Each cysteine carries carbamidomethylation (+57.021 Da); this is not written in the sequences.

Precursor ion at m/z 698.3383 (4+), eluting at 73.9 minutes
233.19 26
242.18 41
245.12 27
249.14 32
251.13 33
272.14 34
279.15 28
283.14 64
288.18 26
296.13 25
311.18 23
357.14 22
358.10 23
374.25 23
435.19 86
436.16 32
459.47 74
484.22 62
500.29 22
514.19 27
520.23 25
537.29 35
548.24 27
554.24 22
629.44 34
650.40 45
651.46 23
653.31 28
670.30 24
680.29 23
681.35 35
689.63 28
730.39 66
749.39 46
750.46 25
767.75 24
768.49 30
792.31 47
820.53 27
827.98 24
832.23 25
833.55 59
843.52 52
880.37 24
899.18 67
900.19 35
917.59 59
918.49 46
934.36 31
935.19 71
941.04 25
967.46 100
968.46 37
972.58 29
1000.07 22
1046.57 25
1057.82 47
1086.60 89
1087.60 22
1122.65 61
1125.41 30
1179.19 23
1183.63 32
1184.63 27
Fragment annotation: y3 374.25, y4 537.29, y5 650.40, y6 749.39, y7 820.53, y8 917.59, y8 2+ 459.47, y9 1046.57, y10 1183.63, y13 2+ 767.75, y14 2+ 833.55, y15 2+ 899.18, y16 2+ 934.36, y17 2+ 1000.07, y18 2+ 1057.82, b3 435.19, b4 548.24, b6 792.31, b9 1125.41, b17 3+ 681.35, y2-H2O 242.18, y3-NH3 357.14, b11-H2O 2+ 670.30, a2 279.15, y4-NH3 or a4 520.23, b3 isotope 436.16, y5 isotope 651.46, y6 isotope 750.46, y10 isotope 1184.63
Possible sequences:
  (fo)-YDKIEDMAMMTHLHEPAVLYNLK | 0.85
  YDK(fo)IEDMAMMTHLHEPAVLYNLK | 0.05
Modifications: formylation on the N-terminus; Calculated monoisotopic mass: 2789.3227 Da; Mass error: +0.5 ppm; Share of listed intensity explained: 45%; Backbone bonds with an ion: 16 of 22; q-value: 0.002; Measured neutral mass: 2789.324 Da

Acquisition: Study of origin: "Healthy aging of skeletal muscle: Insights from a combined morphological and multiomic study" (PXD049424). In terms of species, the sample is from Homo sapiens. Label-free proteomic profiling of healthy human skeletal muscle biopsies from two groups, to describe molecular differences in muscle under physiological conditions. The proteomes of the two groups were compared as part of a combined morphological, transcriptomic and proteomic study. Conditions of this sample: material: skeletal muscle biopsy; clinical group: healthy (no neuromuscular disorder); extract: whole tissue protein lysate, tryptic digest. The digesting enzyme was trypsin. Mass spectrometer: Orbitrap Fusion Lumos. Fragmentation method: HCD. Fragment tolerance: 0.5 m/z.